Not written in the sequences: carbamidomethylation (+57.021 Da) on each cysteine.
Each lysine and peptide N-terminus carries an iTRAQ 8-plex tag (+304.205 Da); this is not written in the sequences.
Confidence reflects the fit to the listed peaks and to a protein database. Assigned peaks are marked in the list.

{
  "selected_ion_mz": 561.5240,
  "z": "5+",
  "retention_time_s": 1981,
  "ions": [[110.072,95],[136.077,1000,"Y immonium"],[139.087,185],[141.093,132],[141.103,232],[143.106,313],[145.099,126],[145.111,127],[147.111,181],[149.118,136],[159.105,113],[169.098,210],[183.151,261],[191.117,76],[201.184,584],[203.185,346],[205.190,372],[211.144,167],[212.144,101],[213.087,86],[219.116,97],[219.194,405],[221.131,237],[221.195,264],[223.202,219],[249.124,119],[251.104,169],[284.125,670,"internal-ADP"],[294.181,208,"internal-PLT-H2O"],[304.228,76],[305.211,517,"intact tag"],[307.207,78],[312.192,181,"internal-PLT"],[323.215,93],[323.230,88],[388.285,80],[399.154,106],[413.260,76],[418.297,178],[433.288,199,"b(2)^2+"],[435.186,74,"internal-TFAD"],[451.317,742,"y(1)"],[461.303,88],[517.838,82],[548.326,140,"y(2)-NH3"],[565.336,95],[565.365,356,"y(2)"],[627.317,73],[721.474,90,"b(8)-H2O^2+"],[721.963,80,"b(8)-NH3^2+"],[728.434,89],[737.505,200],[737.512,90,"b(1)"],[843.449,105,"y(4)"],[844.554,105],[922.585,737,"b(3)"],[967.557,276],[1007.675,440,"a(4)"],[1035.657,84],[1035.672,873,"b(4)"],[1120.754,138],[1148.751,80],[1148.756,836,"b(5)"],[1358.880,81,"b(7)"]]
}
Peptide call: KQGLLPLTFADPADYNK
Estimated probability: 0.99
Monoisotopic mass: 2802.6048 Da
Precursor mass error: -7.5 ppm
Explained intensity: 50%
Bonds covered: 9 of 16
Protein match: Aconitate hydratase, mitochondrial (ACO2, A0ABI8ADN6)
Location: 708-724
Precursor neutral mass: 2802.584 Da
Residues whose order the peaks leave open: P6-L7, T8-A13, D14-Y15

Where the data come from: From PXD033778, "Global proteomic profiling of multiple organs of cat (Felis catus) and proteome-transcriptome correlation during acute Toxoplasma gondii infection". Sampled organism(s): Felis catus. Experimental condition: time: 7 days post-infection. Proteins were digested with trypsin. MS used: TripleTOF 5600.